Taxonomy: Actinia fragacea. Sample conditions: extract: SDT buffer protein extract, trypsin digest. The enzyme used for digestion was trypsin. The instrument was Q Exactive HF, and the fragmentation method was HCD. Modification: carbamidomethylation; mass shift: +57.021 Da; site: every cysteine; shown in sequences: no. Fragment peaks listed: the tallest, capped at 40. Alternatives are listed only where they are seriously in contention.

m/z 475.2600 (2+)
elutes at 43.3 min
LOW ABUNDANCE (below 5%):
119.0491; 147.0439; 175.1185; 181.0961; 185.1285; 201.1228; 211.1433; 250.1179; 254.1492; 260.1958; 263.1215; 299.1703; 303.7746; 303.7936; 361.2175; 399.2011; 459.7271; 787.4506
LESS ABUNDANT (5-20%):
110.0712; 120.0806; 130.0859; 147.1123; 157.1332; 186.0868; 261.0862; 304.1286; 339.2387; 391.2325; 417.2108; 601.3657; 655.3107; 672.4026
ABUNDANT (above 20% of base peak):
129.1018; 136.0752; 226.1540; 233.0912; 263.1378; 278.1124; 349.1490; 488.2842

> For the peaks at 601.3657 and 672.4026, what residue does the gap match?
The two peaks differ by 71.0369; this matches alanine (A), residue mass 71.0371.

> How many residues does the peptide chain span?
Peptide length = 8 residues.

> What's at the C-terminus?
That is phenylalanine (F).

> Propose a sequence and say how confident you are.
YNAIPKPF
Estimated confidence: 99%

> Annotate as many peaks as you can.
| m/z | ion |
|---|---|
| 120.0806 | imm F |
| 136.0752 | imm Y |
| 157.1332 | internal AI-CO |
| 185.1285 | internal AI |
| 186.0868 | internal NA |
| 211.1433 | internal IP |
| 226.1540 | internal PK |
| 250.1179 | a2+ |
| 261.0862 | b2-NH3+ |
| 263.1378 | y2+ |
| 278.1124 | b2+ |
| 299.1703 | internal NAI |
| 339.2387 | internal IPK |
| 349.1490 | b3+ |
| 391.2325 | y3+ |
| 488.2842 | y4+ |
| 601.3657 | y5+ |
| 672.4026 | y6+ |

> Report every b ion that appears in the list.
b2 and b3.

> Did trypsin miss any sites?
Zero missed sites.

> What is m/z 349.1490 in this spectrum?
The ion at m/z 349.1490 is b3+, corresponding to the first 3 residues (YNA), charge 1+.